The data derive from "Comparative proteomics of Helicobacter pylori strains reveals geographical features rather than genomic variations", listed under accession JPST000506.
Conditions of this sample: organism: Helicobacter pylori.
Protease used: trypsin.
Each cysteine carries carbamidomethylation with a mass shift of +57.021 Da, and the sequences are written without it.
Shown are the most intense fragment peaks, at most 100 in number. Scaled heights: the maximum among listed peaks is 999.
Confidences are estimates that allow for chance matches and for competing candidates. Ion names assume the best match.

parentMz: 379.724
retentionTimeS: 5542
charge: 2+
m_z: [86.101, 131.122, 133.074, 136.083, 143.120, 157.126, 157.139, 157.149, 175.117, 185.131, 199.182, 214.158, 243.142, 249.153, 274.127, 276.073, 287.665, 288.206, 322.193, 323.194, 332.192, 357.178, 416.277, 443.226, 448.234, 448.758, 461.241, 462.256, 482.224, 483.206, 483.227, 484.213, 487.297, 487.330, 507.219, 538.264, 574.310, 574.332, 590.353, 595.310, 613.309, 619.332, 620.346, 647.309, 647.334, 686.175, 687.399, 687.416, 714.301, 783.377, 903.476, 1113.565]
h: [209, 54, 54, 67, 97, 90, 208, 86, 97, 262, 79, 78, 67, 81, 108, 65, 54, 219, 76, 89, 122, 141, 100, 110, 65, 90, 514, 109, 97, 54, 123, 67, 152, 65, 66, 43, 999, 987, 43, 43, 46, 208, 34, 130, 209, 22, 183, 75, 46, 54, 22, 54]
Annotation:
* 185.131 = b2
* 287.665 = y5++
* 332.192 = y3
* 357.178 = internal IEN
* 443.226 = y4-H2O
* 461.241 = y4
* 574.310 = y5
* 595.310 = b6-NH3
* 687.399 = y6
Proposed peptide: ALIENAK
Reliability: 85%
Next best: none of these (confidence 15%)
Mods: none | Theoretical neutral mass: 757.4334 Da | Share of listed intensity explained: 34%